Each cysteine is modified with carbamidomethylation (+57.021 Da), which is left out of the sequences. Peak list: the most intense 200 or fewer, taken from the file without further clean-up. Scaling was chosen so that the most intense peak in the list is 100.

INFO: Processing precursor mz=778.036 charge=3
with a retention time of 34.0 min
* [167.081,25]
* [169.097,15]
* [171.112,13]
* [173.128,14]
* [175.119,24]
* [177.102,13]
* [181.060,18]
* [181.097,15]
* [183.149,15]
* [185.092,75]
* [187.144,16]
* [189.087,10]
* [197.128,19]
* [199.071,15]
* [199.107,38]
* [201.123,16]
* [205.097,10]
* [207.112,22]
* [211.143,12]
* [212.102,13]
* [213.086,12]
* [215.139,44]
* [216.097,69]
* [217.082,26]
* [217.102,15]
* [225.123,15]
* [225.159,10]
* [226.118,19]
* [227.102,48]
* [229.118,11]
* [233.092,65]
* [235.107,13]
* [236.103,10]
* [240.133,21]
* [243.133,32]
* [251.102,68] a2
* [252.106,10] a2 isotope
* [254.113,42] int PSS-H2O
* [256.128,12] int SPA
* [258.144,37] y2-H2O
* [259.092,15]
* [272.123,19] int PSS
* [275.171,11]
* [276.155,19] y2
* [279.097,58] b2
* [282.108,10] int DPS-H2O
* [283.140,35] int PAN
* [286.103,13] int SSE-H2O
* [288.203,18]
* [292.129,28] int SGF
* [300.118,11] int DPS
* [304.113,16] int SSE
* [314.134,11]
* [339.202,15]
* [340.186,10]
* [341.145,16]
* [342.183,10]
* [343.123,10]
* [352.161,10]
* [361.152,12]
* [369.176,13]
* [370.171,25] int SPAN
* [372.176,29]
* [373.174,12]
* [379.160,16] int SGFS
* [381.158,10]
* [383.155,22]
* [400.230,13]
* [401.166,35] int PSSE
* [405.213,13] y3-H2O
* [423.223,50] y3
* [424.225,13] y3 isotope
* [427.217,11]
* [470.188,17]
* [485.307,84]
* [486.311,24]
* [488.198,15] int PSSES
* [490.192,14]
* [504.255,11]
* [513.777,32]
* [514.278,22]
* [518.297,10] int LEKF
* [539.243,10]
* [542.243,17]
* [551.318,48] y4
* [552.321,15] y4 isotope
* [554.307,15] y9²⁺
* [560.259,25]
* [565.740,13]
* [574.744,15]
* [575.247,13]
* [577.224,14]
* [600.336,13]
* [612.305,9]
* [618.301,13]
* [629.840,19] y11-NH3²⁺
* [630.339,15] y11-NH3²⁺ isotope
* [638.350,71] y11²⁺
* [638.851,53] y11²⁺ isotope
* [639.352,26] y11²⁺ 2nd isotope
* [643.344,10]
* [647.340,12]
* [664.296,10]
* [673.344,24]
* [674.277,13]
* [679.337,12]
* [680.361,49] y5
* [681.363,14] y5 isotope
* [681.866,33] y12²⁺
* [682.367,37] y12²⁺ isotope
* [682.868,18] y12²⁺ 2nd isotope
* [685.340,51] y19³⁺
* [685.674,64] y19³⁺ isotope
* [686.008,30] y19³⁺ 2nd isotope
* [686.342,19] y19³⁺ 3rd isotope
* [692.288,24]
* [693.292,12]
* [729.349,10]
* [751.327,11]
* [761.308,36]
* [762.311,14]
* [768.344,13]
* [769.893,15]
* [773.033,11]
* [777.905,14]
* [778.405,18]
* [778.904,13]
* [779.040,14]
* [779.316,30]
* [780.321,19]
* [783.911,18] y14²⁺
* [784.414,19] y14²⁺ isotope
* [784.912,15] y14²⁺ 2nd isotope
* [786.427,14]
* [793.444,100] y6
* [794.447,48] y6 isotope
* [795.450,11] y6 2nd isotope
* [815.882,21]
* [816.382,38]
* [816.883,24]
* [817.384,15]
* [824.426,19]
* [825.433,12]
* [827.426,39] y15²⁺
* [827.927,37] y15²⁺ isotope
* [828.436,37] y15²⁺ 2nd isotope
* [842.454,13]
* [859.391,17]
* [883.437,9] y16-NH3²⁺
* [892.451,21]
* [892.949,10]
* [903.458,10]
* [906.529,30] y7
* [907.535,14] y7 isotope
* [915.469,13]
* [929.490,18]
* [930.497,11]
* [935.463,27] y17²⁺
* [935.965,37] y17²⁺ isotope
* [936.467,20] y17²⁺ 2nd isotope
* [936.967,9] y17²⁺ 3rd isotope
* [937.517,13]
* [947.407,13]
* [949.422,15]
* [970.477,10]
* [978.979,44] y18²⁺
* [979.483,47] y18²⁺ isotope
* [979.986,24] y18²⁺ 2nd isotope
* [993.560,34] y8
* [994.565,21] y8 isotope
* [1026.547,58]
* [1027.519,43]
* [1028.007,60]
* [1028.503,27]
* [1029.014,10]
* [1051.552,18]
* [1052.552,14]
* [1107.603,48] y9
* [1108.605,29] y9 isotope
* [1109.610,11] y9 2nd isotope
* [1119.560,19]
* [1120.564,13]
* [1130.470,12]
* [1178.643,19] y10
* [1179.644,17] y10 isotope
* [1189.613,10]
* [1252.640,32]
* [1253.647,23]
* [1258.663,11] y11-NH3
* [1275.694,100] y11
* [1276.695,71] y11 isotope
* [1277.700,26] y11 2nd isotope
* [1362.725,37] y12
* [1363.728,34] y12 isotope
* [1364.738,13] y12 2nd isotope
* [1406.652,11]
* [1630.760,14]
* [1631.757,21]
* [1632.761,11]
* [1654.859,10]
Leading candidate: YDPSSESGFSPANSILEKFEK (99%)
Theoretical neutral mass: 2331.0907 Da; Share of listed intensity explained: 47%; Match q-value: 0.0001; Species: Acetivibrio thermocellus; Precursor neutral mass: 2331.086 Da

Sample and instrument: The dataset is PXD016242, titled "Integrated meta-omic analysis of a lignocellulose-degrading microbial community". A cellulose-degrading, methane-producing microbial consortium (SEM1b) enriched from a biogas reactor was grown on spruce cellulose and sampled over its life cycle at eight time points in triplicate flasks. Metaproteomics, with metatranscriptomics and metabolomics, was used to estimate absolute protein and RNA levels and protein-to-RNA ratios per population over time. Sample conditions: organism: SEM1b microbial consortium (Ruminiclostridium thermocellum, Coprothermobacter proteolyticus, Methanothermobacter thermautotrophicus and others); material: cells from culture; medium: spruce cellulose medium; time: 18 h. Proteins were cut into peptides with trypsin. Tandem mass spectra were obtained on Q Exactive by means of HCD fragmentation.